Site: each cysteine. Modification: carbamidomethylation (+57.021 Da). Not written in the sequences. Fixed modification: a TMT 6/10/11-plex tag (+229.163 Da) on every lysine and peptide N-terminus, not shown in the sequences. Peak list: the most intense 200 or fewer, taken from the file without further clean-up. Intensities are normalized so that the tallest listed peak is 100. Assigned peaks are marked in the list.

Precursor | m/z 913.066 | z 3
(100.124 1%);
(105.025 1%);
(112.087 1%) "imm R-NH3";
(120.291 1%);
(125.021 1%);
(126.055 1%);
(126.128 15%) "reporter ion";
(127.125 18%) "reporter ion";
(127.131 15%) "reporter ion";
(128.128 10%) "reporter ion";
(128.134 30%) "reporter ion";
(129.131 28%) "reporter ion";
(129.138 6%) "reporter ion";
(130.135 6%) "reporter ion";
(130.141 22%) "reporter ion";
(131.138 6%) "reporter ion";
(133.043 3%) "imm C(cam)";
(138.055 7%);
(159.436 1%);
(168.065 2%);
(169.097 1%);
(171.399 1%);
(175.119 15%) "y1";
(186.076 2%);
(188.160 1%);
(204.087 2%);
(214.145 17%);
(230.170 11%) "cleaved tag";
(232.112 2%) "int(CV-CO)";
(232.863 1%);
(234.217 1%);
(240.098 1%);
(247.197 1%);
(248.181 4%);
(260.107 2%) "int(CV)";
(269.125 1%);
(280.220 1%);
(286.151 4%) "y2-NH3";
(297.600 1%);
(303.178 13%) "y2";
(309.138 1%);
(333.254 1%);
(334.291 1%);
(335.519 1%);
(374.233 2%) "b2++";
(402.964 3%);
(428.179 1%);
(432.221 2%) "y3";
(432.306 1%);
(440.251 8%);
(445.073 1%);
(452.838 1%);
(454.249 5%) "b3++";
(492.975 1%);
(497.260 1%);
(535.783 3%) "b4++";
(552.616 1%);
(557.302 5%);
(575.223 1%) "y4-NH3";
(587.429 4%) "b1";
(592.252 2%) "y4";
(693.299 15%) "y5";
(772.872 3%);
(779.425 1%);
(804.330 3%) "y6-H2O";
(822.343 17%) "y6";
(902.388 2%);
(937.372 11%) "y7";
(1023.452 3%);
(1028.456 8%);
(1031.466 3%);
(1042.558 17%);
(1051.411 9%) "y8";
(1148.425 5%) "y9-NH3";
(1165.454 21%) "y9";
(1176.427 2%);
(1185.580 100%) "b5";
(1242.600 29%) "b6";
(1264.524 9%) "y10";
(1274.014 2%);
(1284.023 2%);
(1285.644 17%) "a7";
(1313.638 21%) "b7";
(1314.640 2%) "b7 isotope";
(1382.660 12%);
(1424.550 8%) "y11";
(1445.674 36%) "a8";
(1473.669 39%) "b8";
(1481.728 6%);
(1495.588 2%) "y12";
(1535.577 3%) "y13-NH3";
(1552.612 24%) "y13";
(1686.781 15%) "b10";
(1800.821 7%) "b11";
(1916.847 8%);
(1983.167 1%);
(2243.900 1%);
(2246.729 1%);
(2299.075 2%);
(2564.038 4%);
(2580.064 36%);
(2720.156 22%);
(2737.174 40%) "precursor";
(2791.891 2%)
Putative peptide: KCCYDGACVNNDETCEQR (very strong, 99%)
PTMs: only the fixed ones | Calculated mass: 2736.1766 Da | Share of listed intensity explained: 75% | Taxon: Homo sapiens | Observed mass: 2736.176 Da | Residues the ladder does not order: none

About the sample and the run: The sample material stems from Homo sapiens. The sample: material: esophageal biopsy; multiplexed: Barrett's esophagus, paired adjacent normal and non-Barrett's control biopsies. Cleavage enzyme: trypsin. The spectra were recorded on Q Exactive HF-X. These are deconvoluted peaks, so an ion of higher charge, the precursor included, can appear at its 1+ m/z.